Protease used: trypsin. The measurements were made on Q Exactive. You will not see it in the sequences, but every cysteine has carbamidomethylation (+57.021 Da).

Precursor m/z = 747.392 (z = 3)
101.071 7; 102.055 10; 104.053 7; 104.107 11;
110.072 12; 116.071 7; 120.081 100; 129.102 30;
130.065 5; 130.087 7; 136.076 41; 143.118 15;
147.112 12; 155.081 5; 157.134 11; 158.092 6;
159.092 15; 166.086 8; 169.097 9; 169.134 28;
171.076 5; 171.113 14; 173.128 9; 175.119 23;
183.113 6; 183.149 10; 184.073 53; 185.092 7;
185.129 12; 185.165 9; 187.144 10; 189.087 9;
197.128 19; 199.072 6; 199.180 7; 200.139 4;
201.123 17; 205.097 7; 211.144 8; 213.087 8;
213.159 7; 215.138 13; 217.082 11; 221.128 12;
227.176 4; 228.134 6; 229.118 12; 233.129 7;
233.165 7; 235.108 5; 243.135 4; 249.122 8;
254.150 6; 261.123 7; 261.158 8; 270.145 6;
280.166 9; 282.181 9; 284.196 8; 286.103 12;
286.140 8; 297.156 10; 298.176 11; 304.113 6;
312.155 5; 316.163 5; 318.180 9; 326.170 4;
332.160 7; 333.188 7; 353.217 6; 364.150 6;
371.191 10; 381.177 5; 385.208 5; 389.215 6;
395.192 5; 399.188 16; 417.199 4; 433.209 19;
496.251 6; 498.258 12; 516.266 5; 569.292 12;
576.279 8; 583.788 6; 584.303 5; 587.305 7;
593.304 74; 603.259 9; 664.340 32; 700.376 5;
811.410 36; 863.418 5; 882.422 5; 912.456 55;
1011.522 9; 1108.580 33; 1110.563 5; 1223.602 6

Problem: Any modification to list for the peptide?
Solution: None to report.

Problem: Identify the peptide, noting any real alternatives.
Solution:
- ESSLVAIFGIDPVTFAPYASR	almost certain, 99%

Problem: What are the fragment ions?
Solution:
102.06: a1+
120.08: Imm-F
136.08: Imm-Y
143.12: VA-CO internal
157.13: AI-CO internal
158.09: y1-NH3+
169.10: AP internal
169.13: PV-CO internal
171.11: VA internal
173.13: SL-CO internal
175.12: y1+
183.11: SL-H2O internal
185.09: DP-CO internal
185.13: AI internal
185.17: LV-CO internal
189.09: a2+
197.13: PV internal
199.07: b2-H2O+
201.12: SL internal
205.10: FG internal
213.09: DP internal
213.16: LV internal
217.08: b2+
221.13: TF-CO internal
229.12: ID internal
233.13: PY-CO internal
233.17: IF-CO internal
235.11: YA internal
249.12: TF internal
261.12: PY internal
261.16: IF internal
280.17: PVT-H2O internal
284.20: LVA internal
286.10: b3-H2O+
286.14: GID internal
297.16: y5++
298.18: PVT internal
304.11: b3+
312.16: DPV internal
316.16: y3-NH3+
318.18: IFG internal
326.17: IDP internal
332.16: APY internal
333.19: y3+
389.22: AIFG internal
399.19: b4-H2O+
417.20: b4+
433.21: FGID internal
496.25: y4+
498.26: b5-H2O+
516.27: b5+
569.29: b6-H2O+
576.28: y5-NH3+
587.31: b6+
593.30: y5+
664.34: y6+
811.41: y7+
912.46: y8+
1011.52: y9+
1108.58: y10+
1223.60: y11+

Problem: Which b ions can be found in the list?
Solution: b2, b3, b4, b5 and b6.

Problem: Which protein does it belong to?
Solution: Long-chain-fatty-acid-CoA ligase 1 (NCU01654, Q7RWZ6), residues 586 to 606.